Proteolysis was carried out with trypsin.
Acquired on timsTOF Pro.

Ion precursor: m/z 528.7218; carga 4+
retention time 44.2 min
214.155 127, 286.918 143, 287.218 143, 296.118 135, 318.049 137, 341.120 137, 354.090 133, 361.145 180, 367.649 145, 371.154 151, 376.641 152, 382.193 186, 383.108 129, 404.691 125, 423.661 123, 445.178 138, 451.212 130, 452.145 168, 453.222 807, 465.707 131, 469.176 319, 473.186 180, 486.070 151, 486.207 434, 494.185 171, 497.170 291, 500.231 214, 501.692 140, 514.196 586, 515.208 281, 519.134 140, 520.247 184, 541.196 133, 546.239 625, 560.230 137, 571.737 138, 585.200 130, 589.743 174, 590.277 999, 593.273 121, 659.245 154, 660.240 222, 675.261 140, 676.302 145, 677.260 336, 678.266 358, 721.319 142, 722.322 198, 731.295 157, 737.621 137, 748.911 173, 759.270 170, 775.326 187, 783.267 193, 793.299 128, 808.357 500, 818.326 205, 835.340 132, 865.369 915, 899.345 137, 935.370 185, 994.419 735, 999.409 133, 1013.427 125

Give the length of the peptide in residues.
17 amino acid residues.

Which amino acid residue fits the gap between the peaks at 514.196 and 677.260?
Observed difference: 163.064. Matching residue: tyrosine (Y). Residue mass: 163.063.

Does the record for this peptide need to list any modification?
None.

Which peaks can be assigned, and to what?
371.15 → int(SPEG)
404.69 → y6²⁺
423.66 → b6-NH3²⁺
453.22 → y3
486.21 → a4
497.17 → b4-NH3
514.20 → b4
546.24 → y9²⁺
589.74 → y10²⁺
590.28 → y4
659.25 → b5-H2O
660.24 → b5-NH3
677.26 → b5
721.32 → y5
808.36 → y6
865.37 → y7
994.42 → y8

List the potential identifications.
  DNFHYWASPEGSMHFMR, high, 99%

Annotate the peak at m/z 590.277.
It is y4 at m/z 590.277: the last 4 residues (HFMR), charge 1+.

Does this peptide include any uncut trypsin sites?
No, none.

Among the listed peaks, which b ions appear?
b4 and b5.

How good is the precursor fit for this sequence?
Theoretical m/z 528.7267; mass error -9.3 ppm.